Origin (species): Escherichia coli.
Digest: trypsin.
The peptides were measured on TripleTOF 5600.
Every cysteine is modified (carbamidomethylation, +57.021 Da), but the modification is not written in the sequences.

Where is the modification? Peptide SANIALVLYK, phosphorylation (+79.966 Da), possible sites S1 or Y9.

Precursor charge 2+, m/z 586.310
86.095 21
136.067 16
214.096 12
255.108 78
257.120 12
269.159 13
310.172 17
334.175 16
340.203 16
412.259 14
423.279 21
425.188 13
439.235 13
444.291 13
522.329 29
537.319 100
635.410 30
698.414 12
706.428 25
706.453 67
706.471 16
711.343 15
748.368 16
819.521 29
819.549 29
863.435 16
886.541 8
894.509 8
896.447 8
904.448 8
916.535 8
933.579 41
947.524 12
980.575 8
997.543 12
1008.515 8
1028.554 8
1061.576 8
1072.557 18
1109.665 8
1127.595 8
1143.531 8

The site is S1, and the peptide is written S(ph)ANIALVLYK. S1 accounts for y5 at 635.410, y6 at 706.453 and y8 at 933.579, which Y9 cannot do.

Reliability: confident
Annotation: 86.095 [imm(L/I)], 255.108 [b3-H3PO4], 310.172 [y2], 439.235 [b5-H3PO4], 522.329 [y4], 537.319 [prec-H3PO4(2+)], 635.410 [y5], 706.453 [y6], 819.521 [y7], 916.535 [y8-NH3], 933.579 [y8]